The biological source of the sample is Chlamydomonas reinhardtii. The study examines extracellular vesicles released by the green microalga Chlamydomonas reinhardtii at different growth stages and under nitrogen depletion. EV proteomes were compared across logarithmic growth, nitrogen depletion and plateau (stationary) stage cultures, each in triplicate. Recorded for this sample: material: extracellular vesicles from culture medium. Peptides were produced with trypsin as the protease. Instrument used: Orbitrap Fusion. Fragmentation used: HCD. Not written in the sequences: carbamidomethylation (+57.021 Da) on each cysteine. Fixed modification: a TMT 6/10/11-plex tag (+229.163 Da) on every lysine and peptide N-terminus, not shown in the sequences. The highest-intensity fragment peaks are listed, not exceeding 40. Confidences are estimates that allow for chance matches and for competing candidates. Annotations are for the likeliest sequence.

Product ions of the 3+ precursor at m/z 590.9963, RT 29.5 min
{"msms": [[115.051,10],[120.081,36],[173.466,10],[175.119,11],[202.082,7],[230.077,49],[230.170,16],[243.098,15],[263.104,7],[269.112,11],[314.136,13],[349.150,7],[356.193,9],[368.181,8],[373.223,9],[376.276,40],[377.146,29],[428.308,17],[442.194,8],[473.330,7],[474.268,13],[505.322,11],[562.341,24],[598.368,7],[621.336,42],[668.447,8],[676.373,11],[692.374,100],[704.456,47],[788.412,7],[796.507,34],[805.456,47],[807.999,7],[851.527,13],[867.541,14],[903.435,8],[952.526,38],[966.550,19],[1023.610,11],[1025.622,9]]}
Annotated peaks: 376.276 [y1 +K]; 505.322 [y2 +E]; 562.341 [y3 +G]; 428.308 [b2 +VV]; 704.456 [b4 +YL]; 851.527 [b5 +F]; 966.550 [b6 +D]; 903.435 [y6-NH3]; 120.081 [immonium F]; 230.170 [intact tag]
Candidate: VVYLFDENGEK
Probability: 0.99
Other possibilities: -
PTMs: only the fixed ones | Molecular formula: C76[13C]8H129N15[15N]2O24 | From protein: Intraflagellar transport protein 172 (IFT172, Q5DM57) | Location: 39-49